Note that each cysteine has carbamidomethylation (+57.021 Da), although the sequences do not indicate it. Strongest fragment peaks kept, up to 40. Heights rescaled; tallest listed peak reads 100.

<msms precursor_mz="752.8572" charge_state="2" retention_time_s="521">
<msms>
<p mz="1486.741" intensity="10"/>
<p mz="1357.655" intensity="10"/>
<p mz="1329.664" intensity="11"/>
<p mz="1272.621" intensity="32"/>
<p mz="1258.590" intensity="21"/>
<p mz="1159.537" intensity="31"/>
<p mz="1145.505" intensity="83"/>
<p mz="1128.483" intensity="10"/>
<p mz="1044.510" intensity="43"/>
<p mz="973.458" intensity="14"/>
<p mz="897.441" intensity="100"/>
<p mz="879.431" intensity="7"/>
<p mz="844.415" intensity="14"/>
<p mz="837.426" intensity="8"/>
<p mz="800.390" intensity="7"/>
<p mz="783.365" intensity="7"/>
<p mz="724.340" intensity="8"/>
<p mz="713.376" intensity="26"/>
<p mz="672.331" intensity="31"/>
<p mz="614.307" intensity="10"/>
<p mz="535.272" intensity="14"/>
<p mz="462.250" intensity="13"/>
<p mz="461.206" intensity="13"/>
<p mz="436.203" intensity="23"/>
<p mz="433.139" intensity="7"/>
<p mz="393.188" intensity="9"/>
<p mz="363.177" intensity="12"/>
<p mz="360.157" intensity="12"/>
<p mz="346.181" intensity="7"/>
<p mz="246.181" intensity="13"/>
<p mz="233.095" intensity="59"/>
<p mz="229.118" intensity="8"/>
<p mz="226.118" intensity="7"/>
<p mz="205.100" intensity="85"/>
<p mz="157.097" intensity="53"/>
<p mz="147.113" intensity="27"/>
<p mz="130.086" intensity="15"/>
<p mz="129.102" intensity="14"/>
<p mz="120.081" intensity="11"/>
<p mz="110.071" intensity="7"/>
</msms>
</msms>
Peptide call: TMLDFPQHVSSDK (0.99)
Calculated monoisotopic mass: 1503.7028 Da
Cleavages seen: 9 of 12
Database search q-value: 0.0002
Neutral mass: 1503.700 Da
Residues the ladder does not order: T1-M2, S10-D12
What each peak is: 147.113 y1 | 436.203 y4 | 535.272 y5 | 672.331 y6 | 800.390 y7 | 897.441 y8 | 1044.510 y9 | 1159.537 y10 | 1272.621 y11 | 233.095 b2 | 346.181 b3 | 461.206 b4 | 129.102 y1-H2O | 130.086 y1-NH3 | 783.365 y7-NH3 | 879.431 y8-H2O | 205.100 a2 | 226.118 internal-PQ | 229.118 internal-LD | 360.157 internal-MLD | 363.177 internal-PQH | 110.071 immonium H | 120.081 immonium F
Probable co-eluting peptide: RPASMAVMEGDLVK, charge 2, m/z 752.39; its peaks: 246.181 y2 | 614.307 b6 | 713.376 b7 | 844.415 b8 | 973.458 b9 | 1145.505 b11 | 1258.590 b12 | 1357.655 b13

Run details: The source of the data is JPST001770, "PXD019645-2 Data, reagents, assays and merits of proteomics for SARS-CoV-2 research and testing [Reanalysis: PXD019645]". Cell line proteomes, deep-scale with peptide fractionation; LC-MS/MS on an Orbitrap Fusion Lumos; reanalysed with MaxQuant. The digestion used trypsin. Instrument of acquisition: Orbitrap Fusion Lumos.